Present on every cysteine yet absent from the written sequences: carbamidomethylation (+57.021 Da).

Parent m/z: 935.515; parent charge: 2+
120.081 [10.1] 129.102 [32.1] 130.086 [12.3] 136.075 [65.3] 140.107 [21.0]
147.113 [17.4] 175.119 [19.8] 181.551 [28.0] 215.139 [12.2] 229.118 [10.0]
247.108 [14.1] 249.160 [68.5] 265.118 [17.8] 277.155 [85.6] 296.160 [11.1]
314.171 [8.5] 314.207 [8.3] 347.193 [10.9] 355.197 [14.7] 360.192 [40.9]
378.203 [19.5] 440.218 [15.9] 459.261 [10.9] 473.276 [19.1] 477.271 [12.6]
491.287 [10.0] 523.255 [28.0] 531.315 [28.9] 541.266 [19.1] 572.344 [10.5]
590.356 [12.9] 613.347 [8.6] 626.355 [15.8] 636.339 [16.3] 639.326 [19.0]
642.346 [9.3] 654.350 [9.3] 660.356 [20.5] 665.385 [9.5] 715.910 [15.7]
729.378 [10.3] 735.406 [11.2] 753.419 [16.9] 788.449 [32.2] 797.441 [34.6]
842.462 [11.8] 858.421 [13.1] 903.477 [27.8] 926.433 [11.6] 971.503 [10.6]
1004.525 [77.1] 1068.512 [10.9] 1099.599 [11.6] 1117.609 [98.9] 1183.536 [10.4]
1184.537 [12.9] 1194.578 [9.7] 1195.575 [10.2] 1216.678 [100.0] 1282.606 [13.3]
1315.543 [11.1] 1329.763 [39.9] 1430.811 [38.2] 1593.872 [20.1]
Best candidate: YLYTLVITDKEK[Propionyl]AEK, probability 90%
Molecular formula: C87H140N18O27; Theoretical neutral mass: 1869.0135 Da; Bonds covered: 12 of 14; Source protein: Large ribosomal subunit protein eL38 (RPL38, P63173); Residues: 41-55; Taxon: Homo sapiens; Observed mass: 1869.015 Da; Stretches of unproven order: Y1-L2, A13-E14
Annotation: 129.102 = y1-H2O, 130.086 = y1-NH3, 136.075 = immonium Y, 147.113 = y1, 215.139 = int(TL), 247.108 = int(YT-H2O), 249.160 = a2, 265.118 = int(YT), 277.155 = b2, 296.160 = int(EK[Propionyl]-H2O), 314.171 = int(EK[Propionyl]), 314.207 = int(TLV), 347.193 = y3, 360.192 = int(LYT-H2O), 378.203 = int(LYT), 440.218 = b3, 477.271 = int(YTLV), 491.287 = int(LYTL), 523.255 = b4-H2O, 531.315 = y4, 541.266 = b4, 626.355 = a5, 636.339 = b5-H2O, 642.346 = y5-H2O, 654.350 = b5, 660.356 = y5, 665.385 = y11++, 715.910 = y12++, 735.406 = b6-H2O, 753.419 = b6, 788.449 = y6, 797.441 = y13++, 903.477 = y7, 1004.525 = y8, 1099.599 = y9-H2O, 1117.609 = y9, 1216.678 = y10, 1329.763 = y11, 1430.811 = y12, 1593.872 = y13

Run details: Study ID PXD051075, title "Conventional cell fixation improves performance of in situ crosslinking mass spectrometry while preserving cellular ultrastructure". Species in the dataset: Escherichia coli and Homo sapiens. Sample conditions: strain: A549; material: cells; treatment: 4% formaldehyde fixation; dose: 1 mM labeling reagent; time: 30 min labeling; medium: Ham's F-12K with 10% FBS. Proteins were subjected to digestion with trypsin. Fragmentation: HCD; instrument: Orbitrap Eclipse.